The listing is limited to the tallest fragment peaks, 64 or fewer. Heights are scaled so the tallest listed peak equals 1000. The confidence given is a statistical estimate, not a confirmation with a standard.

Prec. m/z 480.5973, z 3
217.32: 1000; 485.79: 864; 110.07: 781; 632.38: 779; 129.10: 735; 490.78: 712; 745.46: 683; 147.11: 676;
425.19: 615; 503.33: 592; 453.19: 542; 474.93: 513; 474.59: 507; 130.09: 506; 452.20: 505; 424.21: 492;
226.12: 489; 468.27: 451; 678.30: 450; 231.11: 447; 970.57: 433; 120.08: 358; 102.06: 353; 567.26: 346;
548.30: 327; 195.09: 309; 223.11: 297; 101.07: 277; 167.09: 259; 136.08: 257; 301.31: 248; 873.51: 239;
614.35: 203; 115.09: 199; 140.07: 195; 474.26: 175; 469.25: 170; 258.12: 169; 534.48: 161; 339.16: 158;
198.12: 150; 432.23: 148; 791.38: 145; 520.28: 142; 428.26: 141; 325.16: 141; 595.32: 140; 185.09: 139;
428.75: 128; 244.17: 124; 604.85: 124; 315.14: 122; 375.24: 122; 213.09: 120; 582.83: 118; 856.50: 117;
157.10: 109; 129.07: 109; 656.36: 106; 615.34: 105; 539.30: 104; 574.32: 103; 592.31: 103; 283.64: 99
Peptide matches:
- QFGHPQIETRVK, 0.99
Modifications: none
Formula: C64H102N20O18
Mass error: +1.4 ppm
Share of listed intensity explained: 62%
Protein's organism: Mus musculus
Measured neutral mass: 1438.770 Da
Order not fixed by the main ion series: G3-H4, T9-V11
Assigned peaks:
a1	101.07
imm(E)	102.06
imm(H)	110.07
imm(F)	120.08
y1-H2O	129.10
y1-NH3	130.09
y1	147.11
int(GH-CO)	167.09
int(GH)	195.09
int(PQ-CO)	198.12
int(PQ)	226.12
b2-H2O	258.12
b3-H2O	315.14
b6-H2O^2	339.16
y7-H2O^2	428.26
y7-NH3^2	428.75
b4-H2O	452.20
b4-NH3	453.19
precursor-H2O^3	474.59
precursor-NH3^3	474.93
y8^2	485.79
y4	503.33
b5	567.26
y10^2	582.83
y5-NH3	615.34
y5	632.38
y11^2	656.36
b6-NH3	678.30
y6	745.46
b7-NH3	791.38
y7-NH3	856.50
y7	873.51
y8	970.57

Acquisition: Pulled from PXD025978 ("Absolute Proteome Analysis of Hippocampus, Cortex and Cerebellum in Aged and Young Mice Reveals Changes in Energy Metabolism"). Sample origin: Mus musculus. The digestion used trypsin. MS2 spectra: HCD, acquired on Q Exactive HF.